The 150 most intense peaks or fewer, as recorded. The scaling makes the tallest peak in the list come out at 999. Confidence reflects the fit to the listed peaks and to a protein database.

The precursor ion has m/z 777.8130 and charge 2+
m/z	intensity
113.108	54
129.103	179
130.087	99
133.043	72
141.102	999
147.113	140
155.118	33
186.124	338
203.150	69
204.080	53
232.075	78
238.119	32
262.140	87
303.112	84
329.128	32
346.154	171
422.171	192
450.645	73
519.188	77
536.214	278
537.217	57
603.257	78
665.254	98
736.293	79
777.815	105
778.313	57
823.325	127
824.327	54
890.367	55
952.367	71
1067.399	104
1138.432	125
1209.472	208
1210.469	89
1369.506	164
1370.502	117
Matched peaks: 129.103 [y1-H2O]; 130.087 [y1-NH3]; 133.043 [imm C(cam)]; 147.113 [y1]; 186.124 [b1]; 204.080 [C(+57.02)A-CO internal]; 232.075 [C(+57.02)A internal]; 262.140 [y2]; 303.112 [C(+57.02)AA internal]; 329.128 [b2-NH3]; 346.154 [b2]; 422.171 [y3]; 519.188 [y4-NH3]; 536.214 [y4]; 537.217 [y4 iso1]; 603.257 [b5]; 665.254 [y5]; 736.293 [y6]; 777.815 [p++]; 778.313 [p++ iso1]; 823.325 [y7]; 824.327 [y7 iso1]; 890.367 [b8]; 952.367 [y8]; 1067.399 [y9]; 1138.432 [y10]; 1209.472 [y11]; 1210.469 [y11 iso1]; 1369.506 [y12]; 1370.502 [y12 iso1]
Best hit: (+57.02)-KC(+57.02)AADESAENC(+57.02)DK, 90%
Modified residues: carbamidomethylation on the N-terminus, carbamidomethylation on C2 and carbamidomethylation on C11
Elemental formula: C58H95N19O27S2
Theoretical neutral mass: 1553.6086 Da
Mass error: +1.8 ppm
Cleavages seen: 12 of 12
Protein: Albumin (ALB, P35747)
Protein's organism: Equus caballus
Precursor neutral mass: 1553.611 Da
Order not shown by the fragments: none

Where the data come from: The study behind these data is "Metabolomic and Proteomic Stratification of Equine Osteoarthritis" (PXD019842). Sample source (organism): Equus caballus. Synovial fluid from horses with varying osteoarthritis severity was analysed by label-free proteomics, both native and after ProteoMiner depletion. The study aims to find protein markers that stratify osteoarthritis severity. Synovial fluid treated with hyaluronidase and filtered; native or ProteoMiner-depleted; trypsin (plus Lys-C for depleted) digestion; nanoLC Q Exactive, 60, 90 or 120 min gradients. For digestion, trypsin was used. Data were collected on Q Exactive.